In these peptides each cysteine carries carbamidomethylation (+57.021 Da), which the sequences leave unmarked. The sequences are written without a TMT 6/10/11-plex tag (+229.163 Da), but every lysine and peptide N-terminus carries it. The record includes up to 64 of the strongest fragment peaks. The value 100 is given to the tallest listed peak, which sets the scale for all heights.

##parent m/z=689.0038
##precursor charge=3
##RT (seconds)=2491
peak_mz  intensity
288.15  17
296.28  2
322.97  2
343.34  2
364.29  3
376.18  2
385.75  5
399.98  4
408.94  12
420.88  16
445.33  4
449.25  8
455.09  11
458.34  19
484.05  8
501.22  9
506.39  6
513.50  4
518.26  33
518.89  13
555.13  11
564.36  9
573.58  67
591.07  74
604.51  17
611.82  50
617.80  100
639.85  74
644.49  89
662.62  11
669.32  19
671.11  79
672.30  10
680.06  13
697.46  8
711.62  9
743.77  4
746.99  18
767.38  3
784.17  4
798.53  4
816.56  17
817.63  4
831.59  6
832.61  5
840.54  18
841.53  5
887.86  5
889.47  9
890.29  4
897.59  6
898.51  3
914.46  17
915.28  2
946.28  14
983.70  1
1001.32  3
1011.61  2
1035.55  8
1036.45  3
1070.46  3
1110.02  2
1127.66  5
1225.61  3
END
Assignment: LLGS[Phospho]SFSS[Phospho]GPVADGIIR
How sure: low, 55%
Alternative assignments: LLGSS[Phospho]FSS[Phospho]GPVADGIIR, very low, 35%
Localization is not certain.
Source protein: Protein sprouty homolog 2 (SPRY2, O43597) | Position in protein: 135-151 | Measured neutral mass: 2063.990 Da
Peak annotations (top candidate): 288.15 is y2; 343.34 is b1; 420.88 is y8++; 449.25 is y9++; 458.34 is y4; 484.05 is y10-H3PO4++; 513.50 is b3; 564.36 is b9-H3PO4++; 573.58 is y5; 604.51 is b9-H2O++; 644.49 is y6; 662.62 is b11-H3PO4++; 669.32 is b5-H3PO4; 711.62 is b11++; 746.99 is b12++; 767.38 is b5; 784.17 is b14-H3PO4++; 816.56 is b6-H3PO4; 817.63 is b6-H3PO4 13C; 840.54 is y8; 841.53 is y8 13C; 889.47 is b15++; 897.59 is y9; 898.51 is y9 13C; 914.46 is b6; 915.28 is b6 13C; 946.28 is b16++; 1001.32 is b7; 1070.46 is b8-H3PO4; 1127.66 is b9-H3PO4; 1225.61 is b9

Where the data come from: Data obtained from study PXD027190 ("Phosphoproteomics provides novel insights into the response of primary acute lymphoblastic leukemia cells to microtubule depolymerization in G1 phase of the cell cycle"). The sample is from Homo sapiens. Sample details: strain: ALL-5 primary acute lymphoblastic leukemia cells; material: cells (G1 phase, elutriated); health: acute lymphoblastic leukemia; medium: Iscove's Modified Dulbecco's Medium with supplements; extract: phosphopeptide enriched (TiO2 and Fe-NTA). Peptides were generated by digestion with trypsin. Note that the instrument was Orbitrap Fusion Lumos. Low-resolution MS/MS; allow 0.5 m/z on fragment masses.